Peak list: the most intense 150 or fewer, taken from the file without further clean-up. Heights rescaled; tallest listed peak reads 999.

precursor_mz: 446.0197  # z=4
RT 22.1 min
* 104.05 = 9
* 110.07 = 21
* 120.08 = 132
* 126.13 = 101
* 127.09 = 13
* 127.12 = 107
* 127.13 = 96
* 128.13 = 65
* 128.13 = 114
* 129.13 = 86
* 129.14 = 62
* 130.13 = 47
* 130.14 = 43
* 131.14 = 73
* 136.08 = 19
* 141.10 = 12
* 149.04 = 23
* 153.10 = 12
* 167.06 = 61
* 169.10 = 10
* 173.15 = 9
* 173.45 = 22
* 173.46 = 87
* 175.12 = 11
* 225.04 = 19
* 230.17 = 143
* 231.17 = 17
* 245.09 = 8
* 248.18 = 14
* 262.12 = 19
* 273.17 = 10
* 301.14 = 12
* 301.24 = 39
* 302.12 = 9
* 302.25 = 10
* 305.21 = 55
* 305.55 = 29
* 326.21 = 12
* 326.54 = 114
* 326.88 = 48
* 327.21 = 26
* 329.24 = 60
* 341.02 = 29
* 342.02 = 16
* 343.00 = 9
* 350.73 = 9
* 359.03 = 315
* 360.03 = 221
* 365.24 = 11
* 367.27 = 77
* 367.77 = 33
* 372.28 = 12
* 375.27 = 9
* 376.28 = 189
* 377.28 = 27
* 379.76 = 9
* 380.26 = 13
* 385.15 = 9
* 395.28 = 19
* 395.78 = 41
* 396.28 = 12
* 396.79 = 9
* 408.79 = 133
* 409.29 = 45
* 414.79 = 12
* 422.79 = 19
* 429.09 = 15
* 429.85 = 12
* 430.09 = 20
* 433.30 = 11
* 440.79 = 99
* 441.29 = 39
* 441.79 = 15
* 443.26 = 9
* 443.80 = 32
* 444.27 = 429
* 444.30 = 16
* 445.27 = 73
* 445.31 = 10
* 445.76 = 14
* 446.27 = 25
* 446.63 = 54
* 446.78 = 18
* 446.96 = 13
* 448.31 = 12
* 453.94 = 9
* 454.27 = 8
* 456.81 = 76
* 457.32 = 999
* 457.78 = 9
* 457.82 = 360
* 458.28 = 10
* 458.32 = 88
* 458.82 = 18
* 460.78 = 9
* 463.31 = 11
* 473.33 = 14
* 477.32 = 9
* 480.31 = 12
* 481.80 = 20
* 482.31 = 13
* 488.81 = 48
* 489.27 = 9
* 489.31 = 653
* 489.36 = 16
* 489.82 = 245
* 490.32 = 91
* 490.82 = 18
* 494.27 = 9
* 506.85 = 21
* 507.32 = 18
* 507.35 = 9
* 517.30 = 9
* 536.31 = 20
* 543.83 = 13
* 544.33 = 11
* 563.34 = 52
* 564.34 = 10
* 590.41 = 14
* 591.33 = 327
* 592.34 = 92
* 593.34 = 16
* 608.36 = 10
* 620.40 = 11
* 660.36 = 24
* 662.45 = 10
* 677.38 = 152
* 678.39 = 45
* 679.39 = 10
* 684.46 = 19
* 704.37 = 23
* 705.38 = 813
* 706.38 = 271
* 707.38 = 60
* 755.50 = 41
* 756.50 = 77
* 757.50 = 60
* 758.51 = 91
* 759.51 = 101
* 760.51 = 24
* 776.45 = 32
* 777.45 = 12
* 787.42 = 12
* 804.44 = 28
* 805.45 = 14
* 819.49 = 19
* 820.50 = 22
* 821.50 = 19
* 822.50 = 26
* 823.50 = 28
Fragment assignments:
- y1, 376.28
- y2^2, 367.27
- y3^2, 440.79
- y4^2, 489.31
- y4^3, 326.54
- b1, 329.24
- b2, 444.27
- b3, 591.33
- b4, 705.38
- b5, 804.44
- y3-CH4SO^2, 408.79
- y4-CH4SO^2, 457.32
- b5-NH3, 787.42
- a1, 301.24
- a3, 563.34
- a4, 677.38
- a5, 776.45
- internal-PM[Oxidation], 245.09
- internal-FN, 262.12
- immonium M, 104.05
- immonium F, 120.08
- intact tag, 230.17
- reporter ion, 126.13
- reporter ion, 127.12
- reporter ion, 127.13
- reporter ion, 128.13
- reporter ion, 128.13
- reporter ion, 129.13
- reporter ion, 129.14
- reporter ion, 130.13
- reporter ion, 130.14
- reporter ion, 131.14
- intact tag+i, 231.17
- a1+i, 302.25
- y4^3+i, 326.88
- y4^3+2i, 327.21
- y2^2+i, 367.77
- y1+i, 377.28
- y3-CH4SO^2+i, 409.29
- y3^2+i, 441.29
- y3^2+2i, 441.79
- b2+i, 445.27
- b2+2i, 446.27
- y4-CH4SO^2+i, 457.82
- y4-CH4SO^2+2i, 458.32
- y4-CH4SO^2+3i, 458.82
- y4^2+i, 489.82
- y4^2+2i, 490.32
- y4^2+3i, 490.82
- a3+i, 564.34
- b3+i, 592.34
- b3+2i, 593.34
- a4+i, 678.39
- a4+2i, 679.39
- b4+i, 706.38
- b4+2i, 707.38
- a5+i, 777.45
- b5+i, 805.45
Potential peptides: {"[TMT6plex]-VDFNVPM[Oxidation]K[TMT6plex]K[TMT6plex]": 0.99}
PTMs: a TMT 6/10/11-plex tag on the N-terminus, oxidation on M7, a TMT 6/10/11-plex tag on K8 and a TMT 6/10/11-plex tag on K9; Calculated monoisotopic mass: 1780.0526 Da; Precursor mass error: -1.6 ppm; Matched intensity: 74%; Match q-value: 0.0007; Species: Homo sapiens; Measured neutral mass: 1780.050 Da; Order taken from the database: none

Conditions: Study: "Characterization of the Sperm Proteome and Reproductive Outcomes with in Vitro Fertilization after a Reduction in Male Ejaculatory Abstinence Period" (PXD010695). Material from Homo sapiens was analysed. Sample conditions: material: sperm from semen; clinical group: normal. The proteins were cleaved with trypsin. The instrument in this experiment was Orbitrap Fusion; ions were fragmented by HCD.